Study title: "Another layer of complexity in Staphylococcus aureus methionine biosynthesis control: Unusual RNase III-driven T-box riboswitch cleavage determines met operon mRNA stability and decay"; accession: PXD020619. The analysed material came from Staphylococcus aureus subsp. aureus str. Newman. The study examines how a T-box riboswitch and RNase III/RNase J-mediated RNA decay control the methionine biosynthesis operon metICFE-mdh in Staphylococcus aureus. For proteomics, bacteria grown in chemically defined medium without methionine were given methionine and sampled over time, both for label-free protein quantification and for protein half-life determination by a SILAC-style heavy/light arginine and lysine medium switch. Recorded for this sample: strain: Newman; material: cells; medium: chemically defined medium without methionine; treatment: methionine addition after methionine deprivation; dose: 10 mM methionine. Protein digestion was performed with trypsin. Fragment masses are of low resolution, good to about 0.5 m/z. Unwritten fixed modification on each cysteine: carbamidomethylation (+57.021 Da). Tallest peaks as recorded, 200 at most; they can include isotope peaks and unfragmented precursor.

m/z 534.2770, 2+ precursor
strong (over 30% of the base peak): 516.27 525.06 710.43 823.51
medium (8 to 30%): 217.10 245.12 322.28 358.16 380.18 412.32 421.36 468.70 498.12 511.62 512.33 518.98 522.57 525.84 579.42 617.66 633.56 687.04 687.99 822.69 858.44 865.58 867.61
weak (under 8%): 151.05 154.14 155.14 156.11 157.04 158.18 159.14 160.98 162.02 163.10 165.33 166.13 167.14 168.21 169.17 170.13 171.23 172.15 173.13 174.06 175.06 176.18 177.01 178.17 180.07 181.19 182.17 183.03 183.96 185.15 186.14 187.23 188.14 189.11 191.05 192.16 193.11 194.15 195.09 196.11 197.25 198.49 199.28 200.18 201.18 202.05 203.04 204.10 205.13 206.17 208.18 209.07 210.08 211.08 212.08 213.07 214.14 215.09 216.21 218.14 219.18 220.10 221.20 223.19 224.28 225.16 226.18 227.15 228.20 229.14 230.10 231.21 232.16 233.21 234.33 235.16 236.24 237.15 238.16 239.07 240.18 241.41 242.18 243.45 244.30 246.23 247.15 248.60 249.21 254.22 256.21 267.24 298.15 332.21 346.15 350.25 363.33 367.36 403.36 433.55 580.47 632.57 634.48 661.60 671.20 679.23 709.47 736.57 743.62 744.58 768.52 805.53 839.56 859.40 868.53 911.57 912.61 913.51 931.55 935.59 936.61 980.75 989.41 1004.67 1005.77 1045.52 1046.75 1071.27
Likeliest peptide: MIIMTDHAK[Label:13C(6)15N(2)] (prob. 0.99)
PTMs: a heavy SILAC label on K9
Elemental formula: C39[13C]6H78N10[15N]2O13S2
Explained intensity: 39%
Species: Staphylococcus aureus
Residues whose order the peaks leave open: T5-D6
Annotated peaks: 226.18 = y2 +AK[Label:13C(6)15N(2)]; 363.33 = y3 +H; 579.42 = y5 +TD; 710.43 = y6 +M; 823.51 = y7 +I; 412.32 = y7^2; 936.61 = y8 +I; 468.70 = y8^2; 245.12 = b2 +MI; 358.16 = b3 +I; 913.51 = b8; 805.53 = y7-18; 227.15 = b2-18; 217.10 = a2; 525.06 = precursor-18^2; 580.47 = y5+i